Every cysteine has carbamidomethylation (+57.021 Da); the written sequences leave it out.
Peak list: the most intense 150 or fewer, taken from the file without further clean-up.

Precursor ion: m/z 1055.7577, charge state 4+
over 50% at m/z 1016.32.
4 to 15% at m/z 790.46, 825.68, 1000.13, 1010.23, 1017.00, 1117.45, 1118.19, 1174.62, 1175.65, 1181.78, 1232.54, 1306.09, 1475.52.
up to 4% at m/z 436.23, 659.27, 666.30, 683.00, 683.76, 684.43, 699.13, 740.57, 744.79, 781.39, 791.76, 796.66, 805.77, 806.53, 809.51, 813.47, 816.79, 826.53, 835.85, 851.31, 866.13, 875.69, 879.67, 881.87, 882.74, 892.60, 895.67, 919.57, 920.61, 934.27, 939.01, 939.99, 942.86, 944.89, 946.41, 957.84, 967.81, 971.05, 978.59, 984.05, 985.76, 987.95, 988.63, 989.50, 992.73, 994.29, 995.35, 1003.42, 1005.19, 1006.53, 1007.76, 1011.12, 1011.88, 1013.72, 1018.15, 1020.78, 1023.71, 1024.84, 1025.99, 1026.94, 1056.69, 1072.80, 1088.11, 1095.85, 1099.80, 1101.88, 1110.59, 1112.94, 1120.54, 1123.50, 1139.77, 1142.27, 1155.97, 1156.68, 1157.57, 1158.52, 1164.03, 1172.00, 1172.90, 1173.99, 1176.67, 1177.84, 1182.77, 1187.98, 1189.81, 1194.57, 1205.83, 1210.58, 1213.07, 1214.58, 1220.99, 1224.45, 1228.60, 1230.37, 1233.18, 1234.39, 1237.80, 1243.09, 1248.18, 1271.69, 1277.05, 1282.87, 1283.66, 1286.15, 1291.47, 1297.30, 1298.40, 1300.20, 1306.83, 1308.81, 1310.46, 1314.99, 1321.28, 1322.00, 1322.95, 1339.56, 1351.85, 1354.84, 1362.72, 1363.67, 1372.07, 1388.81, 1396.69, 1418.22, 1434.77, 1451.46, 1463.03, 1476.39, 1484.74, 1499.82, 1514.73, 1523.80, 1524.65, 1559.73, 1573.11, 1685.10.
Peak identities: 790.46 -> y6+, 882.74 -> y15++, 939.01 -> y16++, 1003.42 -> y17++, 1117.45 -> y19++, 1232.54 -> y21++, 1306.09 -> y22++, 1362.72 -> y23++, 1475.52 -> y25++, 984.05 -> y25+++, 1016.32 -> y26+++, 1006.53 -> b9+, 1174.62 -> b11+, 1175.65 -> b11+ 13C
Peptide call: FILGEEDDSPAPPQLFTELDELLAVDGQ[Deamidated]EMEWKETAR, likely or FILGEEDDSPAPPQLFTELDELLAVDGQEMEWKETAR as its M+1 isotope, long shot
Either deamidation, or the instrument picked a heavier isotope.
Observed mass: 4219.002 Da

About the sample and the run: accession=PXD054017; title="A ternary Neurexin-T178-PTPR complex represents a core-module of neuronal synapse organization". Species listed for the study: Mus musculus and Rattus norvegicus. Sample details: material: brain membrane fraction; treatment: affinity purification with anti-RTN4R; method: Orbitrap Elite, CID top10. Proteins were cut into peptides with trypsin. MS2 resolution: low (0.5 m/z tolerance).